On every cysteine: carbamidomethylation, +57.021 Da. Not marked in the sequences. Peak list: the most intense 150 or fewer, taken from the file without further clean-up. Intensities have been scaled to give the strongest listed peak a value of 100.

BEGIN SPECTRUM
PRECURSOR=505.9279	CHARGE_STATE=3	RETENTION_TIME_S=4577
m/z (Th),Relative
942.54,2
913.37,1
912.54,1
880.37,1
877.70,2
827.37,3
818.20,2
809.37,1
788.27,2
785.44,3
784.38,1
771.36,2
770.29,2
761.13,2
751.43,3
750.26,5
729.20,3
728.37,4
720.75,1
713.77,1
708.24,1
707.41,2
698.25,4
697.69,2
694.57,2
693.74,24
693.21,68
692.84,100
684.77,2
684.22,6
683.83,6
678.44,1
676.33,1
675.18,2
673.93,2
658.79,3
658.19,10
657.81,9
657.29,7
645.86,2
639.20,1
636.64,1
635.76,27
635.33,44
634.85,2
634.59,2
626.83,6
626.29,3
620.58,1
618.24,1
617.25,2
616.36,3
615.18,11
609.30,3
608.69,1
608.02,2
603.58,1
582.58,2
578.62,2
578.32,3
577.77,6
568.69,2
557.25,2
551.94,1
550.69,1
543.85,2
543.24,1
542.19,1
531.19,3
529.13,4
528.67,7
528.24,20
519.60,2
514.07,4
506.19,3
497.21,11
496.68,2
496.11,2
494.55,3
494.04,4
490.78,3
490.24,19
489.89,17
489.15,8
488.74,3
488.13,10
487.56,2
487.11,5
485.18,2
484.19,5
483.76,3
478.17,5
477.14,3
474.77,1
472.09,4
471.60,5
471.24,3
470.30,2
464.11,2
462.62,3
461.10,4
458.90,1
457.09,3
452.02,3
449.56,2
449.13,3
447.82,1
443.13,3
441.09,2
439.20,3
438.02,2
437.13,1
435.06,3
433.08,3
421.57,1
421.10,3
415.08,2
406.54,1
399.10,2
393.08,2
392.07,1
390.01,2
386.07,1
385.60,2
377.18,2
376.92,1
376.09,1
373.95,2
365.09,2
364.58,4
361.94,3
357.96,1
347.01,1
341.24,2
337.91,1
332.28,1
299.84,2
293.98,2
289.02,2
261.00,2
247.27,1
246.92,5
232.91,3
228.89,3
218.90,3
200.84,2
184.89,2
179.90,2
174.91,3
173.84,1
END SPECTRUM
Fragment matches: 615.18 is y5, 728.37 is y6 +L, 942.54 is y8 +TI, 528.24 is y9^2 +L, 635.33 is y11^2 +DV, 692.84 is y12^2 +D, 461.10 is b4, 497.21 is y4-NH3, 616.36 is y5 M+1
Proposed sequence: MDDVLTILTHTEK
Chance of being right: 99%
PTMs: none | Theoretical neutral mass: 1514.7650 Da | Precursor error: -2.1 ppm | Share of listed intensity explained: 28% | Bonds covered: 6 of 12

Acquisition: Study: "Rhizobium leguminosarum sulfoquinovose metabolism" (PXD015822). Organism: Rhizobium cf. leguminosarum. The digestion used trypsin. Acquisition: CID on LTQ Orbitrap Elite. The fragment scans are low resolution (about ±0.5 m/z).